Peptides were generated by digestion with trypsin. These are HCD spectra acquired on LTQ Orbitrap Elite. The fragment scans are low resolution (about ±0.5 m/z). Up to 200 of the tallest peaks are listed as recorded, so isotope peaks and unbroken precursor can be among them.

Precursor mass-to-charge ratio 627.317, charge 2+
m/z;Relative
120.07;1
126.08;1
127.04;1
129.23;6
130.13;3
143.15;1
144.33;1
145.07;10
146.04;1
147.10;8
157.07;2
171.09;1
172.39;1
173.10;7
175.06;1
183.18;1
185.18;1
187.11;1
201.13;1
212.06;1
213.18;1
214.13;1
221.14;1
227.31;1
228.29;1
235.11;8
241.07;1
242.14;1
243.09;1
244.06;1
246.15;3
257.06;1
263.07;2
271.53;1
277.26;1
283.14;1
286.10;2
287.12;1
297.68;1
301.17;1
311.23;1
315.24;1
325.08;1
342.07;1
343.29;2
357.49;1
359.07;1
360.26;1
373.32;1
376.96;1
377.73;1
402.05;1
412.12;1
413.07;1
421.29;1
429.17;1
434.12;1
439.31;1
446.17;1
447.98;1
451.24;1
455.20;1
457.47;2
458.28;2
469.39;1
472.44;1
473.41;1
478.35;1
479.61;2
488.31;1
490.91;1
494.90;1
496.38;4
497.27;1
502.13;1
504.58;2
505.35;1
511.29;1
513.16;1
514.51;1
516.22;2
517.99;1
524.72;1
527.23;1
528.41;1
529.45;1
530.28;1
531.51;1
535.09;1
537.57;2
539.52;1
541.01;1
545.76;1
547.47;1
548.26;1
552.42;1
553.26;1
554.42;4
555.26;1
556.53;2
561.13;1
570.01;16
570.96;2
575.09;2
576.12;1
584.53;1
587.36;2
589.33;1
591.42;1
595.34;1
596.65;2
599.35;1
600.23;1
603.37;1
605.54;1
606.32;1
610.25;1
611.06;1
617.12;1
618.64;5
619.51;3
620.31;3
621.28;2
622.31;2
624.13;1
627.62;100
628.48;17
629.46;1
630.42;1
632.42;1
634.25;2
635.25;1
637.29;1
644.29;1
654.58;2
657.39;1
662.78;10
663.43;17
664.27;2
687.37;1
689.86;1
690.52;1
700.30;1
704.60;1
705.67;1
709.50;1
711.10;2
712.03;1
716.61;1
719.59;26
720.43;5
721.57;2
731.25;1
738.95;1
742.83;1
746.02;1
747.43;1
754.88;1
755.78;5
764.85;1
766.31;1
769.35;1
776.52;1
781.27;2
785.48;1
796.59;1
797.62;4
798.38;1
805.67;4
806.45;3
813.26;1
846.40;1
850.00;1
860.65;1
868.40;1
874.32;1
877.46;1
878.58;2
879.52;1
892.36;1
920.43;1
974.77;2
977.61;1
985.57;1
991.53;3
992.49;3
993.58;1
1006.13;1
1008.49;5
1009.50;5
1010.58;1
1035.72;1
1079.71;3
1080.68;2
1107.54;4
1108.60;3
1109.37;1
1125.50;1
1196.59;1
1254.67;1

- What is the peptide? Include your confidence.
  DFNTRYPNVK [0.99]

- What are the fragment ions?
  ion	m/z
immonium F	120.07
y_1-18	129.23
y_1	147.10
a_2	235.11
y_2	246.15
b_2	263.07
y_4	457.47
b_9^2	554.42
y_9^2	570.01
p-18^2	618.64
b_5	634.25
b_5 iso1	635.25
y_6	776.52
b_6	797.62
y_8	991.53
b_8	1008.49
b_9	1107.54
b_9 iso1	1108.60

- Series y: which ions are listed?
  y1, y2, y4, y6, y8 and y9.

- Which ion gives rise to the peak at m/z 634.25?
  That's b_5 at m/z 634.25, in other words the first 5 residues (DFNTR), charge 1+.